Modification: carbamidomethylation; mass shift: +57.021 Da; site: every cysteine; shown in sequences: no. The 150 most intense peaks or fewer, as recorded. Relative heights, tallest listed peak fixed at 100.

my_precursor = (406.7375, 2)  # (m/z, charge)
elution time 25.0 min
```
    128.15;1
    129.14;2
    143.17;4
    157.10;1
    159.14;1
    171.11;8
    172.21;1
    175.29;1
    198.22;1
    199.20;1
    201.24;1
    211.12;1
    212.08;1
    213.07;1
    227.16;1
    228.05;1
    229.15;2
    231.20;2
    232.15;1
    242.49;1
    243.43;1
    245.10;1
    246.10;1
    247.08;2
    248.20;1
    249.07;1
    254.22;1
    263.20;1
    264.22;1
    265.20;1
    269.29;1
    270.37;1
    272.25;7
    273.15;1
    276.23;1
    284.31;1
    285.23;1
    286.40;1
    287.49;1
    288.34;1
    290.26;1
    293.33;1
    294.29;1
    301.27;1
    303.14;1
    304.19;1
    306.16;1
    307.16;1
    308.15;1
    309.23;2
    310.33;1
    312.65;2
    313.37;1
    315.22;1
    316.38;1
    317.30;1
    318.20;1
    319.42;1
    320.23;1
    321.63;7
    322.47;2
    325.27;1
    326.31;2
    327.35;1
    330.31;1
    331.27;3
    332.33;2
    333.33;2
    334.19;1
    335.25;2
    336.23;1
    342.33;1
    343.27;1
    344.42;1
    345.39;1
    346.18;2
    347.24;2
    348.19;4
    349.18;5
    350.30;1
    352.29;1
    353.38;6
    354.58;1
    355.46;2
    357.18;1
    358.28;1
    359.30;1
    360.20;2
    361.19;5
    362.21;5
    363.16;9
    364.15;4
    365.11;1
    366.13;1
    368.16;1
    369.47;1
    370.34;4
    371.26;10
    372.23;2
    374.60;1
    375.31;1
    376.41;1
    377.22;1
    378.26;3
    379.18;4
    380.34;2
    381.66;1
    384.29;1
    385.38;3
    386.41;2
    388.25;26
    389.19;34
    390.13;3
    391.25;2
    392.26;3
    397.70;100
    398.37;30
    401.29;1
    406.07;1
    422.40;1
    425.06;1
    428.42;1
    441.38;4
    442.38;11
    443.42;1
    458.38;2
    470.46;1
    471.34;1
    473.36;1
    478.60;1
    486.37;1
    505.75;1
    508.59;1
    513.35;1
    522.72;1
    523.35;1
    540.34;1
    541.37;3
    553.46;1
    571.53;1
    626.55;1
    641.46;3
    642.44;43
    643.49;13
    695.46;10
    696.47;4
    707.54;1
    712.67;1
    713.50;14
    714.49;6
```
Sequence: GALEGLPR
P(correct): 55%
Measured neutral mass: 811.460 Da
Fragment matches:
- 397.70: prec-H2O^2
- 442.38: y4
- 371.26: b4
- 272.25: y2
- 353.38: b4-H2O
- 541.37: b6
- 385.38: y3
- 372.23: b4 13C
- 443.42: y4 13C

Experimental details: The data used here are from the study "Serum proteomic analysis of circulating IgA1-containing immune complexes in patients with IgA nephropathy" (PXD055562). Sample organism: Homo sapiens. Peptides were produced with trypsin as the protease. The mass spectrometer was LTQ Orbitrap Velos. Low-resolution MS/MS; allow 0.5 m/z on fragment masses.